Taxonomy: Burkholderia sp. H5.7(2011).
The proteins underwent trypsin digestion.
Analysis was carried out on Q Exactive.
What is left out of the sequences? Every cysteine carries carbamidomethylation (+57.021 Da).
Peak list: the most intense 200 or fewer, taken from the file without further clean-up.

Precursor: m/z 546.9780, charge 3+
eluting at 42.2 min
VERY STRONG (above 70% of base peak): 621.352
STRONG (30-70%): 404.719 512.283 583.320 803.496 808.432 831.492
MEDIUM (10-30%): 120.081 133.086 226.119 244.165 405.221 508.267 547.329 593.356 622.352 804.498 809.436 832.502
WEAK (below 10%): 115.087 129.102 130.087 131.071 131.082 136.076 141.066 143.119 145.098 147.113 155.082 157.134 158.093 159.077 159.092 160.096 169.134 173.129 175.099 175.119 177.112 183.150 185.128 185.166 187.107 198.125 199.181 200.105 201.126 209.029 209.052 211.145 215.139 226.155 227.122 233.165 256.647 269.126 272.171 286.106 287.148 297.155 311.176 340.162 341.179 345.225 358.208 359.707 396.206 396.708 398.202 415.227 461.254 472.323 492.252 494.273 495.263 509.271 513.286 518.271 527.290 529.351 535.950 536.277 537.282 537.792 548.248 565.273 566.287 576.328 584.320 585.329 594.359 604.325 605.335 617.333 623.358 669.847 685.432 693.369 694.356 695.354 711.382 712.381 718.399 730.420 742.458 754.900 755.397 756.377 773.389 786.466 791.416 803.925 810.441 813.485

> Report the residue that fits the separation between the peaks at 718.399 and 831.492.
Taking the difference yields 113.093, in agreement with leucine or isoleucine (L/I), residue mass 113.084.

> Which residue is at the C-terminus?
Lysine, K.

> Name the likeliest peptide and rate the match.
RFFGIPLPQAPGNPK [very high]

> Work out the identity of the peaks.
621.352 (b5), 808.432 (y8), 803.496 (a7), 512.283 (y5), 831.492 (b7), 404.719 (y8++), 583.320 (y6), 226.119 (internal PQ), 622.352 (b5 isotope), 508.267 (b4), 593.356 (a5), 804.498 (a7 isotope), 244.165 (y2), 809.436 (y8 isotope), 120.081 (Imm-F), 832.502 (b7 isotope), 405.221 (y8++ isotope), 565.273 (internal PQAPGN), 183.150 (internal IP-CO), 297.155 (internal PQA), 396.206 (y8-NH3++), 129.102 (y1-H2O), 269.126 (internal PGN), 711.382 (y7), 584.320 (y6 isotope), 513.286 (y5 isotope), 694.356 (y7-NH3), 340.162 (internal APGN), 495.263 (y5-NH3), 594.359 (a5 isotope), 198.125 (internal PQ-CO), 718.399 (b6), 509.271 (b4 isotope), 211.145 (internal IP), 566.287 (y6-NH3), 147.113 (y1), 604.325 (b5-NH3), 359.707 (b6++), 712.381 (y7 isotope), 226.155 (y2-H2O), 155.082 (internal PG), 130.087 (y1-NH3), 256.647 (y5++), 358.208 (y3), 623.358 (b5 2nd isotope), 695.354 (y7-NH3 isotope), 227.122 (internal PQ isotope), 341.179 (y3-NH3), 398.202 (y4-NH3), 311.176 (b5++), 396.708 (y8-NH3++ isotope), 415.227 (y4), 791.416 (y8-NH3), 461.254 (y9++), 813.485 (b7-H2O), 810.441 (y8 2nd isotope), 287.148 (b2-NH3), 200.105 (internal QA)